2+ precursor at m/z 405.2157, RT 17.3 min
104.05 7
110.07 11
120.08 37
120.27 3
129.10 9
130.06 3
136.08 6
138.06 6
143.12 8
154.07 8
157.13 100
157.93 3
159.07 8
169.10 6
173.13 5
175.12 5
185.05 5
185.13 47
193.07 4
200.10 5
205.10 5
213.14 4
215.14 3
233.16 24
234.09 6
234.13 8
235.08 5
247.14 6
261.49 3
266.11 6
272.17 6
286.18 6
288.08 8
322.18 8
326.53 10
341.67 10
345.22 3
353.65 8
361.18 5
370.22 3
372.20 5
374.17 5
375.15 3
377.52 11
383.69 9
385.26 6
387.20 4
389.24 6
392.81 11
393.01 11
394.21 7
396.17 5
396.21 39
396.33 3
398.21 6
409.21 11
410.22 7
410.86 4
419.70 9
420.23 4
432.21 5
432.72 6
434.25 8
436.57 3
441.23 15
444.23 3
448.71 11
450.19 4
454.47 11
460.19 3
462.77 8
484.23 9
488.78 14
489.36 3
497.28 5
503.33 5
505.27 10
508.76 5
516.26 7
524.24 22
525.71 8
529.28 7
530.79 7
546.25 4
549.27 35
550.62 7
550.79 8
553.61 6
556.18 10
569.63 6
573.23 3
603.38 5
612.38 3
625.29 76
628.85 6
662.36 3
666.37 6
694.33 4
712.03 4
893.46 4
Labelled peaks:
- y1 +R, 175.12
- y2 +F, 322.18
- y3 +S, 409.21
- y4 +D, 524.24
- y5 +T, 625.29
- b2 +AL, 185.13
- b3 +T, 286.18
- y6-NH3(2+), 361.18
- a2, 157.13
- parent-H2O(2+), 396.21
- immonium F, 120.08
Assignment: ALTDSFR
Estimated confidence: 90%
Close rivals: none found
PTMs: none | Monoisotopic mass: 808.4079 Da | Precursor error: +11.0 ppm | Explained intensity: 37% | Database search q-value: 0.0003 | Taxon: Homo sapiens | Precursor neutral mass: 808.417 Da

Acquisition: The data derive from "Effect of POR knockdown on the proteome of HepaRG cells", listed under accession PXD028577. The sample derives from Homo sapiens. Sample conditions: strain: HepaRG; material: differentiated HepaRG cells; genotype: vector control. The protease used was trypsin. Data acquired on 6550 iFunnel Q-TOF LC/MS.